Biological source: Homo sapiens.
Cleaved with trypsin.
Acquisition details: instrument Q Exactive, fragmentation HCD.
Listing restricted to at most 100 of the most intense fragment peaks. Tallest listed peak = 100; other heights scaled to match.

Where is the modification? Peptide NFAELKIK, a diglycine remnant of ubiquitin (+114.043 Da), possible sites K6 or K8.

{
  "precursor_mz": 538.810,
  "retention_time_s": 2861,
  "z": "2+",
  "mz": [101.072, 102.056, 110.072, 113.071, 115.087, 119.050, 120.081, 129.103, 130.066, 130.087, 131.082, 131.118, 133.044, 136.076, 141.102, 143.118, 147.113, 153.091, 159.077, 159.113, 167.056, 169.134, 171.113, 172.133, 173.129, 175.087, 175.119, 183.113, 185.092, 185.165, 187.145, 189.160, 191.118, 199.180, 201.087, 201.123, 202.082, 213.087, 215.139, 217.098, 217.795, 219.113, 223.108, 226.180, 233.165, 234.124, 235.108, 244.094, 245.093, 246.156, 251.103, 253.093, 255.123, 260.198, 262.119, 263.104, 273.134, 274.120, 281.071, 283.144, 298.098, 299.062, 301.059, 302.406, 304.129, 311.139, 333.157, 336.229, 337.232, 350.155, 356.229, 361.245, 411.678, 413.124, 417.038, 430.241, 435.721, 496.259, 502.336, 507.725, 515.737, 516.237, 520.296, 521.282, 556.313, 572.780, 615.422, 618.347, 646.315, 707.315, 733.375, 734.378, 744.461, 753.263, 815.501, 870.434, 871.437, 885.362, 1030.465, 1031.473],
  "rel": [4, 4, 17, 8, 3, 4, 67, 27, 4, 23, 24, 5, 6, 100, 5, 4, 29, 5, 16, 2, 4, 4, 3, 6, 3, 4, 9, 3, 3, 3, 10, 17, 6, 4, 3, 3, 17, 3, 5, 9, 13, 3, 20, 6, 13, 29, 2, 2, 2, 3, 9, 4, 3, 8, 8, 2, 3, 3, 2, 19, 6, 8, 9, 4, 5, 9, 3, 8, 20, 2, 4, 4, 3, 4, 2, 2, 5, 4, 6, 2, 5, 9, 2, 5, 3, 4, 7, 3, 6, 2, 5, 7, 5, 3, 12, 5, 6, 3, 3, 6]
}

A modification at K6 accounts for y1 at 147.113 and y2 at 260.198, whereas one at K8 does not. Localized to K6: NFAELK[+114.0429]IK.

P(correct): 99%
Peak labels: imm E = 102.056; imm F = 120.081; y1-H2O = 129.103; y1-NH3 = 130.087; y1 = 147.113; a2 = 234.124; b2-NH3 = 245.093; y2 = 260.198; b2 = 262.119; b3 = 333.157; y3 = 502.336; internal AELK[+114.0429] = 556.313; y4 = 615.422; y5 = 744.461; y6 = 815.501
Likely interfering peptide: ASYFIC[+57.0215]HDQETIK/3 at m/z 537.92, with b2 = 159.077; y3 = 361.245; y5 = 618.347; y6 = 733.375; y7 = 870.434; y8 = 1030.465